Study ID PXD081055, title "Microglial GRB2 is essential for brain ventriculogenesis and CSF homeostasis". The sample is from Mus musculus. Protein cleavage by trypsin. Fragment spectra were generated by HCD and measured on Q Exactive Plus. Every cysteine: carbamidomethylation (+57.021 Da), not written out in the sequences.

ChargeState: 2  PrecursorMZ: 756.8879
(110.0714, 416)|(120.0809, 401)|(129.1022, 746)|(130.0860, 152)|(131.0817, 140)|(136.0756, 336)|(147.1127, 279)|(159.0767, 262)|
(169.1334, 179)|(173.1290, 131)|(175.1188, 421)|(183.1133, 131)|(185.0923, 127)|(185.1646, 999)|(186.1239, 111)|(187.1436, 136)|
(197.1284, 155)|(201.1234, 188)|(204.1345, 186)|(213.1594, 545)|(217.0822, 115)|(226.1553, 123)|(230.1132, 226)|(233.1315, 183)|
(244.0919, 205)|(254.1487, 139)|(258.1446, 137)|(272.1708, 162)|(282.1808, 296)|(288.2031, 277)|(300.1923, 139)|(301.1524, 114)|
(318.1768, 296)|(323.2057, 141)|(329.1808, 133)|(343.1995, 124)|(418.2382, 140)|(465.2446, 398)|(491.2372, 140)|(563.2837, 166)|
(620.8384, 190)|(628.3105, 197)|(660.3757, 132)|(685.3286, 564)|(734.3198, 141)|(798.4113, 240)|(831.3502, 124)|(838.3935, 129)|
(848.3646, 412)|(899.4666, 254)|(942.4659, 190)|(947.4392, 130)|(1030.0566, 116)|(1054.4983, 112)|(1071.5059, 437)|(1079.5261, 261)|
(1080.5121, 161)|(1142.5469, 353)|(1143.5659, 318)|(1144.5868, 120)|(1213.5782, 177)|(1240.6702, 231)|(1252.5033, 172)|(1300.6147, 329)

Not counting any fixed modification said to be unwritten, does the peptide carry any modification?
No.

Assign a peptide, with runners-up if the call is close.
VLSAAGDTLGYFNGK
Certainty: 0.99

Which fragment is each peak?
120.0809 [imm F]; 129.1022 [y1-18]; 130.0860 [y1-17]; 131.0817 [internal SA-28]; 136.0756 [imm Y]; 147.1127 [y1]; 159.0767 [internal SA]; 173.1290 [internal LS-28]; 183.1133 [internal LS-18]; 185.1646 [a2]; 186.1239 [y2-18]; 201.1234 [internal LS]; 204.1345 [y2]; 213.1594 [b2]; 217.0822 [internal DT]; 230.1132 [internal SAA]; 244.0919 [internal AGD]; 282.1808 [b3-18]; 300.1923 [b3]; 301.1524 [y3-17]; 318.1768 [y3]; 343.1995 [internal LSAA]; 465.2446 [y4]; 628.3105 [y5]; 685.3286 [y6]; 798.4113 [y7]; 899.4666 [y8]; 1071.5059 [y10]; 1142.5469 [y11]; 1213.5782 [y12]; 1300.6147 [y13]

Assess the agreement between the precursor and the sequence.
From the calculated m/z, 756.8883, an error of -0.5 ppm follows.

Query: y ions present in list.
y1, y2, y3, y4, y5, y6, y7, y8, y10, y11, y12 and y13.

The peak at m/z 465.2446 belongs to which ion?
The peak at m/z 465.2446 belongs to y4, i.e. the last 4 residues (FNGK), charge 1+.

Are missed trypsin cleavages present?
No missed sites.